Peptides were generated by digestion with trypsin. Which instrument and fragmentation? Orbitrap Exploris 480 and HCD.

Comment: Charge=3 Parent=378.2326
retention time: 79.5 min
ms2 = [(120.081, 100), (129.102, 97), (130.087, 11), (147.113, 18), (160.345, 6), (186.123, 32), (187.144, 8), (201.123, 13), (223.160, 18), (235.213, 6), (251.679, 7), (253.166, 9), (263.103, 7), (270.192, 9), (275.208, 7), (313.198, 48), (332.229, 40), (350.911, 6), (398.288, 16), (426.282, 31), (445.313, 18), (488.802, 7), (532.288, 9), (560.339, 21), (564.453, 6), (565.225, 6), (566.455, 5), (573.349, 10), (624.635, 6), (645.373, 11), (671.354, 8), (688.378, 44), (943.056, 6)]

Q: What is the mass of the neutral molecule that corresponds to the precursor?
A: 1131.676 Da, i.e. (m/z − 1.00728) × 3.

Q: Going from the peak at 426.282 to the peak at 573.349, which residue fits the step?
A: Here the gap is 147.067, a match for phenylalanine (F) with its residue mass of 147.068.

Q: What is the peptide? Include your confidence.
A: [+43.0058]-IRIFDLGKK, probability 85%

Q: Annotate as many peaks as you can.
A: y1+ at 147.113, y2+ at 275.208, y3+ at 332.229, y4+ at 445.313, y4++ at 223.160, y5+ at 560.339, y8++ at 488.802, b2+ at 313.198, b3+ at 426.282, b4+ at 573.349, b5+ at 688.378, y1-NH3+ at 130.087, b5-NH3+ at 671.354, a1+ at 129.102, a3+ at 398.288, GK internal at 186.123, FD internal at 263.103, RI internal at 270.192, RIFD internal at 532.288, immonium F at 120.081

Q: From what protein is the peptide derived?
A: Large ribosomal subunit protein uL16 (LOC113504531, A0A7E5WQP8), residues 31 to 39.

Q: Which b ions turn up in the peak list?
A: b2, b3, b4 and b5.